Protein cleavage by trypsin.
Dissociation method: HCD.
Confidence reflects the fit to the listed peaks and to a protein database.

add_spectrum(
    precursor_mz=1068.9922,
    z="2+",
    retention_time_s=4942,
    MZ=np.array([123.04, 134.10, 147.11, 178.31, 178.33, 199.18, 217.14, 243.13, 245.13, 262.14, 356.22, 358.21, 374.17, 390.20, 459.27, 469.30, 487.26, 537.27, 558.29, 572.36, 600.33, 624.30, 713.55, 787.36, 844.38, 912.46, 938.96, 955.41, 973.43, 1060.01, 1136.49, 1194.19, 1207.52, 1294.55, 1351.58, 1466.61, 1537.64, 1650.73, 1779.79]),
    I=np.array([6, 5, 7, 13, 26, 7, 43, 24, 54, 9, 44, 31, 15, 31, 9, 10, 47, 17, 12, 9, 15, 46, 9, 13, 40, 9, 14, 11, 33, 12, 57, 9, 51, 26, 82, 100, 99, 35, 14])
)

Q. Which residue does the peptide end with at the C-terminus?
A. Lysine, written K.

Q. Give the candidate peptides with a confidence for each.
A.
1. MLLELADGSAYEGYSFGADK	confident

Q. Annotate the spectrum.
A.
* 147.11 = y1
* 262.14 = y2
* 390.20 = y4
* 537.27 = y5
* 624.30 = y6
* 787.36 = y7
* 844.38 = y8
* 973.43 = y9
* 1136.49 = y10
* 1207.52 = y11
* 1294.55 = y12
* 1351.58 = y13
* 1466.61 = y14
* 1537.64 = y15
* 1650.73 = y16
* 1779.79 = y17
* 245.13 = b2
* 358.21 = b3
* 487.26 = b4
* 955.41 = y9-H2O
* 217.14 = a2
* 459.27 = a4
* 243.13 = internal LE
* 356.22 = internal LLE
* 469.30 = internal LLEL

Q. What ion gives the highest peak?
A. The signal at m/z 1466.61 corresponds to y14, namely the last 14 residues (DGSAYEGYSFGADK), charge 1+.

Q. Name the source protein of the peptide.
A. Pyrimidine-specific carbamoyl phosphate synthase-aspartate carbamoyl transferase (Rt10032_c01g0469, A0A511K7X6, Rhodotorula toruloides), residues 70 to 89; number of other genes with the same peptide: 3.